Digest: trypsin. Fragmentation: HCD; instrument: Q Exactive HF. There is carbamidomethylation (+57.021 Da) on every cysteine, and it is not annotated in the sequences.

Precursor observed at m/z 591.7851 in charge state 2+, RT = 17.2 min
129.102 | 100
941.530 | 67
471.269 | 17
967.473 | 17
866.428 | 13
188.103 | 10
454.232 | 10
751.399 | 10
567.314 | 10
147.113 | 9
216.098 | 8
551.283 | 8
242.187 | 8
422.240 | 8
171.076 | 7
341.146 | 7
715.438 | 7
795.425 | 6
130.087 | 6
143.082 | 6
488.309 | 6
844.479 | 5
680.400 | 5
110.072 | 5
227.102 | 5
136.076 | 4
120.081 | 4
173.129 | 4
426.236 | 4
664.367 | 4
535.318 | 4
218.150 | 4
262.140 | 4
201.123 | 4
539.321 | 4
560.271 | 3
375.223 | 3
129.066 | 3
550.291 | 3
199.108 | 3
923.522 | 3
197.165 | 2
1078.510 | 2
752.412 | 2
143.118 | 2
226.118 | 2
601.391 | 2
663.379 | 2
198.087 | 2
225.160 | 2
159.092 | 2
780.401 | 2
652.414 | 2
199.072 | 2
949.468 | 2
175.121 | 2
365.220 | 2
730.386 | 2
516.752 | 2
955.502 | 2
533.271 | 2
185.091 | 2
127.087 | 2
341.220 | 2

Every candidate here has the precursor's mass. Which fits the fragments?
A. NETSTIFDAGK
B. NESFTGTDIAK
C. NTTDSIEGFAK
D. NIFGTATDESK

C, sequence NTTDSIEGFAK. Matched b and y ion counts: 2 for A, 2 for B, 10 for C and 2 for D.

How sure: 99%
Peak assignments: 120.081 (imm. F) | 129.102 (y1-H2O) | 130.087 (y1-NH3) | 147.113 (y1) | 188.103 (a2) | 198.087 (b2-H2O) | 199.072 (b2-NH3) | 201.123 (y2-NH3) | 216.098 (b2) | 218.150 (y2) | 365.220 (y3) | 422.240 (y4) | 533.271 (y5-H2O) | 551.283 (y5) | 664.367 (y6) | 751.399 (y7) | 866.428 (y8) | 949.468 (y9-H2O) | 967.473 (y9)